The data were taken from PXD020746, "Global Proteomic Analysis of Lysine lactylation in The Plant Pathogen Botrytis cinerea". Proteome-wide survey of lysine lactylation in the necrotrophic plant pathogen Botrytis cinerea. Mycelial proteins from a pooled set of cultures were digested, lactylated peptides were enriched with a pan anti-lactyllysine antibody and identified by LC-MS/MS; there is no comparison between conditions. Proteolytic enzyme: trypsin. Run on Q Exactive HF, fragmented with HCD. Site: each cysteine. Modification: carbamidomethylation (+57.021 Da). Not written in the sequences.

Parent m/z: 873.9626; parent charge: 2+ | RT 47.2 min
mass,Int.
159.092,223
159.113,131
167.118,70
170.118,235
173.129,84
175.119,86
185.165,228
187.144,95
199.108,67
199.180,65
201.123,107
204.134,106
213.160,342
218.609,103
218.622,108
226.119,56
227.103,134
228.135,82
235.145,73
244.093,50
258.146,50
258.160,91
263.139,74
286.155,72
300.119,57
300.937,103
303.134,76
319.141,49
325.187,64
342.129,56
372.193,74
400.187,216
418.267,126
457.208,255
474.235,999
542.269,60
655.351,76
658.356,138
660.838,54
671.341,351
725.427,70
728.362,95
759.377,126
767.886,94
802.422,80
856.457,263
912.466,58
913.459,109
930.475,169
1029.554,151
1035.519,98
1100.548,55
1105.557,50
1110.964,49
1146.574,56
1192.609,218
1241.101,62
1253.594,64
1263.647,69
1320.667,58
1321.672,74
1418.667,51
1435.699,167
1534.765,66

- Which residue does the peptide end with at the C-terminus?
  Lysine, K.

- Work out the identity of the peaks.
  {"y2 +GK": 204.134, "y5 +SNH": 542.269, "y6 +L": 655.351, "y7 +F": 802.422, "y8 +Q": 930.475, "y9 +V": 1029.554, "y10 +Y": 1192.609, "y11 +A": 1263.647, "y12 +G": 1320.667, "y12++": 660.838, "y13 +D": 1435.699, "y14 +V": 1534.765, "y14++": 767.886, "b2 +VL": 213.160, "y8-H2O": 912.466, "y8-NH3": 913.459, "y13-NH3": 1418.667, "y14-NH3++": 759.377, "a2": 185.165, "internal DGA": 244.093, "y12 M+1": 1321.672}

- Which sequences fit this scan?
  VLVDGAYVQFLSNHGK
Probability correct: 99%

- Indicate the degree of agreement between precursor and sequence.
  Compared with the calculated m/z (873.9623), the error amounts to +0.3 ppm.